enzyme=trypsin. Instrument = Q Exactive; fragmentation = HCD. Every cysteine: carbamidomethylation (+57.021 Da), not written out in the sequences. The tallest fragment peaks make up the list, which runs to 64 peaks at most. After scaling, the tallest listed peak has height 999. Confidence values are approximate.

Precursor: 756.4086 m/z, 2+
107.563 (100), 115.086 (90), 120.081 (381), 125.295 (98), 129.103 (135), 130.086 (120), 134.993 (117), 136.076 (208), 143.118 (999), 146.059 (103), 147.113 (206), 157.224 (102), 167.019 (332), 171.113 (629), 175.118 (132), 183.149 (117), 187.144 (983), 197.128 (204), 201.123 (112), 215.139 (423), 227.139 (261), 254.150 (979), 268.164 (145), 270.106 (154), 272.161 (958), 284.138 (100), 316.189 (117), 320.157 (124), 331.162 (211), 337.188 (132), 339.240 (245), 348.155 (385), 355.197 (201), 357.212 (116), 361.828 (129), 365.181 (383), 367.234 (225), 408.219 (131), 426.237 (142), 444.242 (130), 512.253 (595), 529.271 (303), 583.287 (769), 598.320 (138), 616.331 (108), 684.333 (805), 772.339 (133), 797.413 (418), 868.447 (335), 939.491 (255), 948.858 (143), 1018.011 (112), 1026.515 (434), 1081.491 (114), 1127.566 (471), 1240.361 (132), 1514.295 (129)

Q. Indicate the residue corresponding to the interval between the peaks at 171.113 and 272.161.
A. The gap amounts to 101.048; the matching residue is threonine (T) at residue mass 101.048.

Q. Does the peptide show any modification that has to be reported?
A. Yes. Mods: dioxidation on W13.

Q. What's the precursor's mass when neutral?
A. 1510.803 Da, found by subtracting 1.00728 from the m/z and multiplying the difference by 2.

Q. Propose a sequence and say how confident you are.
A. GITITSAAITAFW[+31.9898]K [very likely, 90%]

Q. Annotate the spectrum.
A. Imm-F 120.081, y1-H2O 129.103, y1-NH3 130.086, a2 143.118, y1 147.113, b2 171.113, int(IT-CO) 187.144, int(IT-H2O) 197.128, int(IT) 215.139, b3-H2O 254.150, b3 272.161, int(TIT) 316.189, int(TAF) 320.157, int(TSAA) 331.162, y2-NH3 348.155, int(AAIT) 357.212, y2 365.181, b4-H2O 367.234, y3 512.253, y4 583.287, y5 684.333, y6 797.413, y7 868.447, y8 939.491, y9 1026.515, y10 1127.566

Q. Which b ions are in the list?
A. b2 and b3.

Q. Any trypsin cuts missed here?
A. It has none.

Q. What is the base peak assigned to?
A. That peak, m/z 143.118, is a2: the first 2 residues (GI), charge 1+, minus CO.

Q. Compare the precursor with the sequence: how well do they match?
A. -0.3 ppm, based on a calculated m/z of 756.4088.